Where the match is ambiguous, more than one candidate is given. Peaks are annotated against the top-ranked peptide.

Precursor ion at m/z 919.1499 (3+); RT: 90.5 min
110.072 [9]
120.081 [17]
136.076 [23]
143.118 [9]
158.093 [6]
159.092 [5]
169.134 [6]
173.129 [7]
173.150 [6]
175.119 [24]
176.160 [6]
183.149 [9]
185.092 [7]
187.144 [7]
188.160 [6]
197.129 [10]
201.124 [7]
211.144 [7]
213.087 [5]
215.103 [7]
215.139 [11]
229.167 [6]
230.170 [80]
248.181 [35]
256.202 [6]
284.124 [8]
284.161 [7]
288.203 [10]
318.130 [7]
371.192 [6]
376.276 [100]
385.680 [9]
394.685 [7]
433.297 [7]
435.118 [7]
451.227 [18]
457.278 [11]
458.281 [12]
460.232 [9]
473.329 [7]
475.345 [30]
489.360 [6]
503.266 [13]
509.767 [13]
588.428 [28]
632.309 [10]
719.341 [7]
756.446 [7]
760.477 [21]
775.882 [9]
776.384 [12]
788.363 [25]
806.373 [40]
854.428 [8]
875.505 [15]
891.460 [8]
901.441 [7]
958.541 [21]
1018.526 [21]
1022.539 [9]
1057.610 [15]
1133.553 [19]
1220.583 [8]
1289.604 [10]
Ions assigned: 230.17 tag ion | 376.28 y1 | 435.12 internal-M(ox)DGD | 475.35 y2 | 503.27 b3 | 588.43 y3 | 632.31 b4 | 719.34 b5 | 760.48 y5 | 788.36 b6-H2O | 806.37 b6 | 875.51 y6 | 901.44 b7-H2O | 958.54 y7-CH4SO | 1018.53 b8 | 1022.54 y7 | 1057.61 y8-CH4SO | 1133.55 b9 | 1220.58 b10 | 1289.60 b11-H2O
Possible identities:
1. (tmt)-GTDESSIVDSSLTLVM(ox)DGDLVK(tmt) (near certain)
Modifications: a TMT 6/10/11-plex tag on the N-terminus, oxidation on M16 and a TMT 6/10/11-plex tag on K22 | Monoisotopic mass: 2754.4251 Da | Precursor error: +1.0 ppm | Bond coverage: 13 of 21 | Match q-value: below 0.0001 | Observed mass: 2754.428 Da

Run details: The material is from Synechococcus elongatus PCC 7942 = FACHB-805. Sample conditions: strain: PCC 7942. The protein sample was treated with trypsin for digestion. The spectra were recorded on Q Exactive HF.